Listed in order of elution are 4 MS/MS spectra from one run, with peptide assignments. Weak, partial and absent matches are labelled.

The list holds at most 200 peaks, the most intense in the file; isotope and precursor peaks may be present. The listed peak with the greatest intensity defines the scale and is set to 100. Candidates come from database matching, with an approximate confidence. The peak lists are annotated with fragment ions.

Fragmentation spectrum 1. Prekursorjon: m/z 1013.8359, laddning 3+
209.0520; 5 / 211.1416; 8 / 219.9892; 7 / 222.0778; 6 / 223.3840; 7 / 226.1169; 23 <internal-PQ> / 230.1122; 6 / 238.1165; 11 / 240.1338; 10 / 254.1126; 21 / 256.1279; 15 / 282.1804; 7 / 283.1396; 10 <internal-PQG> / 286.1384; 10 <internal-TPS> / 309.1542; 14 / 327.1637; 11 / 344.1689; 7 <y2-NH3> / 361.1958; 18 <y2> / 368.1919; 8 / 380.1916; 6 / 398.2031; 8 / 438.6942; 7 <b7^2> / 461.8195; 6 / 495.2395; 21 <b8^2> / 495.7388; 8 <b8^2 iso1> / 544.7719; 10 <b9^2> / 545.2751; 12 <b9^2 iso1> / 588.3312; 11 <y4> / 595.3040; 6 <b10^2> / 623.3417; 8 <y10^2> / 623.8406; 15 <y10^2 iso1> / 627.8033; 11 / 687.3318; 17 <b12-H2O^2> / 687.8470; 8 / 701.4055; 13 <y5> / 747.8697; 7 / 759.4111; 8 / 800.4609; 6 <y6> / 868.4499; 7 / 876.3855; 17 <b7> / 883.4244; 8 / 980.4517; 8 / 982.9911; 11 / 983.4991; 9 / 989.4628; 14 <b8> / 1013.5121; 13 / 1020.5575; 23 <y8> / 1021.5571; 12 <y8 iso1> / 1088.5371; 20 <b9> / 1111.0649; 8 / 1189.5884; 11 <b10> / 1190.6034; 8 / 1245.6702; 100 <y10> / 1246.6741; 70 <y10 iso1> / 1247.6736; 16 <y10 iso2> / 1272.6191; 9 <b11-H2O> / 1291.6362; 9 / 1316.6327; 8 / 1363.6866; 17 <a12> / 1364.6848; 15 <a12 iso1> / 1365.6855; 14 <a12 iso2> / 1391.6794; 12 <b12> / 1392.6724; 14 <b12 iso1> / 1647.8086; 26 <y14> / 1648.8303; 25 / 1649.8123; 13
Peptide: M(ox)ENTRVEIVTTTPSSMPQGYVIQVWR at M+1 (highly likely)

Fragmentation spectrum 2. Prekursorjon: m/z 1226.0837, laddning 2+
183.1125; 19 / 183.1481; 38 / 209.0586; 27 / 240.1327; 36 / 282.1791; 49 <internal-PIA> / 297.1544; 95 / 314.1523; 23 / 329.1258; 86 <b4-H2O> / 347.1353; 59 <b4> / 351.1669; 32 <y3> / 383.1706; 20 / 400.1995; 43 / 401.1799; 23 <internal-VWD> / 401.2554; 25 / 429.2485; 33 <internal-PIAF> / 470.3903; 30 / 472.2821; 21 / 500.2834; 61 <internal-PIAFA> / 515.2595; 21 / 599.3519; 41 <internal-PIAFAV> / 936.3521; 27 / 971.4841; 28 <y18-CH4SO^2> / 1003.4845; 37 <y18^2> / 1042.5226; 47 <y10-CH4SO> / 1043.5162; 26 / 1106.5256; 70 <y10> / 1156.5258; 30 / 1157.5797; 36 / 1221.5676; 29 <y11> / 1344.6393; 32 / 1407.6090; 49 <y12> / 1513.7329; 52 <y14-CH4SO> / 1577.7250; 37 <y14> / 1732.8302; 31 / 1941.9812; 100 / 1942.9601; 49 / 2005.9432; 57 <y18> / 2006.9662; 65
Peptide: AGMSVPIAFAVWDGANIERN(deam)GM(ox)K (highly likely)

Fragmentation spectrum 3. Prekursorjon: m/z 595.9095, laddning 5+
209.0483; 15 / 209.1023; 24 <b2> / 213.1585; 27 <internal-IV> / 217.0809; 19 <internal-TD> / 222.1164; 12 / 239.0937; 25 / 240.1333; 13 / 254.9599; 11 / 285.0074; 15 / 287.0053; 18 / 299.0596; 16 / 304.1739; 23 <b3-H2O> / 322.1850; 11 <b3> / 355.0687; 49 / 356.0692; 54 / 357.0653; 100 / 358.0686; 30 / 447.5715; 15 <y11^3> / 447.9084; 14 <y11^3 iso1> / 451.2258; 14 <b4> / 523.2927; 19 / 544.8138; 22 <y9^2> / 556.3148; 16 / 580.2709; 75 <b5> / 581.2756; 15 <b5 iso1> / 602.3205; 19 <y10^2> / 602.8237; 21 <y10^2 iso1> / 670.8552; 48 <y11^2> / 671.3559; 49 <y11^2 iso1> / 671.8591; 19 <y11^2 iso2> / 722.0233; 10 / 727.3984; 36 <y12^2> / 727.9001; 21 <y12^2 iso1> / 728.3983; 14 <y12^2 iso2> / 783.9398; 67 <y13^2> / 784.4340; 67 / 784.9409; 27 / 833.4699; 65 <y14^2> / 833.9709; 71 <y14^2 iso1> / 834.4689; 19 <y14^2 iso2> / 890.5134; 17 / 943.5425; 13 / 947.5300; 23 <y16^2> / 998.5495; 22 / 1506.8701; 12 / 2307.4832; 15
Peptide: HALEEVGDETDIVLIHDAVRPFLTER at M+1 (highly likely)

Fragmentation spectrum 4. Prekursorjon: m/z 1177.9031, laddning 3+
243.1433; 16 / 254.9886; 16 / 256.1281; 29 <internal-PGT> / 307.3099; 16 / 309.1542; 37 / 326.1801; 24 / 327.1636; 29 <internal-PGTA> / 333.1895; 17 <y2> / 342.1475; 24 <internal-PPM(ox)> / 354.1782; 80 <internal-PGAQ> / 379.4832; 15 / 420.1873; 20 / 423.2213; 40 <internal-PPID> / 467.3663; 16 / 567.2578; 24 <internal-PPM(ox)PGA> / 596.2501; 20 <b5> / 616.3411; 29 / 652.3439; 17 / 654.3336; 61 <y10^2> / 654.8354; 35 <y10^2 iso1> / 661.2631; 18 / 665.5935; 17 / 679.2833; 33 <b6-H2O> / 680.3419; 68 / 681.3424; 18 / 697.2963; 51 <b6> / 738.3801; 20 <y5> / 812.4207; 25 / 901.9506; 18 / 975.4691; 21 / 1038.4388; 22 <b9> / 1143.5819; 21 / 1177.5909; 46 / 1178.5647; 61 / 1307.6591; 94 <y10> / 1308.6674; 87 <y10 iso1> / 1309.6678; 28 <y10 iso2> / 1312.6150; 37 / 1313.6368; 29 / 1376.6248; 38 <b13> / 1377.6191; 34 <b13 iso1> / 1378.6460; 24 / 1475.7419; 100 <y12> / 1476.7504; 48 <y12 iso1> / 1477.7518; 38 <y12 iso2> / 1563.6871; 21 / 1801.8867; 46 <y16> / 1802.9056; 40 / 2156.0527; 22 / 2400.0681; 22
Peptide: PEHTMTPPM(ox)PGAIPGAQPGTAPAPPIDFLEYWK at M+1 (more likely than not) or PEHTMTPPM(ox)PGAIPGAQ(deam)PGTAPAPPIDFLEYWK (less likely)
The 1 Da shift has two readings: isotope or deamidation.

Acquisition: Source species: Nitrospira moscoviensis. Recorded for this sample: run type: fraction series; strain: M-1; genome: NZ_CP011801.1; material: cells; medium: NOB mineral salts medium with nitrite; setting: membrane bioreactor, steady state; extract: soluble protein fraction, high pH reversed-phase fractionated; fraction: high pH fraction 6. Proteins were cut into peptides with trypsin. Spectrometer: Q Exactive.